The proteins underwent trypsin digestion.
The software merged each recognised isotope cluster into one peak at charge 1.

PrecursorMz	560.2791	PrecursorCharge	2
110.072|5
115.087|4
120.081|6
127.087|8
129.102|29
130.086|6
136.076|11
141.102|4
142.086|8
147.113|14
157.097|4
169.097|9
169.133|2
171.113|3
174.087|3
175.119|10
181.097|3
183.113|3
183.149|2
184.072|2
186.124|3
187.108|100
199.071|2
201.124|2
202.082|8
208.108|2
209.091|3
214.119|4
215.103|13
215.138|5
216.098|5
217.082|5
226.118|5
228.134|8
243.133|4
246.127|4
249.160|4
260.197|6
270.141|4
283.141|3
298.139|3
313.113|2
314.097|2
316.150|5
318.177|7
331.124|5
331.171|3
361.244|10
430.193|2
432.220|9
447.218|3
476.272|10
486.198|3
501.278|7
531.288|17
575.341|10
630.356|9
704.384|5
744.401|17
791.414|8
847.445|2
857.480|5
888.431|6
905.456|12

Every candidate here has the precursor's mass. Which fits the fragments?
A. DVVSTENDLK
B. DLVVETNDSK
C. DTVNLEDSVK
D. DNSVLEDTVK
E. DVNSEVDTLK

Answer: E (DVNSEVDTLK). Totals of matched b and y ions: 4 for A, 1 for B, 4 for C, 2 for D and 9 for E.

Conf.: very strong, 99%
Ion assignments: 129.102 y1-H2O, 130.086 y1-NH3, 147.113 y1, 174.087 int(NS-CO), 184.072 int(NS-H2O), 186.124 int(VN-CO), 187.108 a2, 199.071 int(SE-H2O), 202.082 int(NS), 214.119 int(VN), 215.103 b2, 215.138 int(TL), 217.082 int(SE), 260.197 y2, 298.139 int(SEV-H2O), 313.113 int(NSE-H2O), 316.150 int(SEV), 331.124 int(NSE), 361.244 y3, 430.193 int(VNSE), 476.272 y4, 575.341 y5, 704.384 y6, 791.414 y7, 888.431 y8-NH3, 905.456 y8